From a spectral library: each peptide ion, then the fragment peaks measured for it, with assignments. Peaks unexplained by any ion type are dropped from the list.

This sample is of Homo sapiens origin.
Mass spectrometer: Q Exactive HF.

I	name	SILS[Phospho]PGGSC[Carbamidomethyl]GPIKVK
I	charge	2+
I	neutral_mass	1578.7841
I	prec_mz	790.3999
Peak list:
[129.10,817][y1-H2O+] [130.09,106][y1-NH3+] [147.11,269][y1+] [173.13,771][a2+] [201.12,467][b2+]
[246.18,213][y2+] [374.28,170][y3+] [383.23,173][b4-H3PO4+] [550.30,273][y11++] [584.81,238][y12-H3PO4++]
[641.35,922][y13-H3PO4++] [668.36,86][b14-H3PO4++] [741.42,999][precursor-H3PO4++] [801.46,98][y7+] [888.49,80][y8+]
[945.52,182][y9+] [1002.54,340][y10+] [1099.59,536][y11+] [1108.55,107][b12-H3PO4+] [1168.60,62][y12-H3PO4+]
[1281.70,221][y13-H3PO4+]
Reliability: 0.99